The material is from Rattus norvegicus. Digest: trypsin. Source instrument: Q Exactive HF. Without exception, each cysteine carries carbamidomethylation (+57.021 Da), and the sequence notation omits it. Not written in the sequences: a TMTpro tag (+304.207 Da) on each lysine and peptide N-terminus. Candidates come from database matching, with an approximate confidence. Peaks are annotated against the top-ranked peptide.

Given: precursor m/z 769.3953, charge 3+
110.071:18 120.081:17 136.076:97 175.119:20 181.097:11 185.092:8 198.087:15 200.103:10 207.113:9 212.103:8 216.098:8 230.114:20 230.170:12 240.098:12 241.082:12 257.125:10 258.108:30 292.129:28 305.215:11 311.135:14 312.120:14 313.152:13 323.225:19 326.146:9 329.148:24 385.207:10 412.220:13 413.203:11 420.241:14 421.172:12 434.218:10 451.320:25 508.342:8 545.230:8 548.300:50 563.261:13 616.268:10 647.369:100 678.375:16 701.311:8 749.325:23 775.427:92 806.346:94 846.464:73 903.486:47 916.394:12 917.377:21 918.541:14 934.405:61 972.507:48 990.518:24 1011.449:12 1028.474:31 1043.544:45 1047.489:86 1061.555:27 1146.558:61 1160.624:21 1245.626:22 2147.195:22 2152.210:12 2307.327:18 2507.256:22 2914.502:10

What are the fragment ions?
175.119: y1 +R
434.218: y3 +MQ
563.261: y4 +E
749.325: y6 +GE
806.346: y7 +G
934.405: y8 +Q
1047.489: y9 +L
1146.558: y10 +V
1245.626: y11 +V
420.241: b1 +N(deam)
548.300: b3 +GA
647.369: b4 +V
775.427: b5 +Q
846.464: b6 +A
903.486: b7 +G
990.518: b8 +S
1061.555: b9 +A
1160.624: b10 +V
916.394: y8-H2O
917.377: y8-NH3
972.507: b8-H2O
1043.544: b9-H2O
198.087: int AGS-H2O
200.103: int QA
216.098: int AGS
257.125: int QAG
305.215: cleaved tag

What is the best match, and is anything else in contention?
N(deam)GAVQAGSAVVLQGGEEMQR, probability 0.99

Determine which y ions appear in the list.
y1, y3, y4, y6, y7, y8, y9, y10 and y11.

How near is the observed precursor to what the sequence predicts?
Calculated m/z: 769.3958; error: -0.7 ppm.

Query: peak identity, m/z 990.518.
m/z 990.518 is b8: the first 8 residues (NGAVQAGS), charge 1+.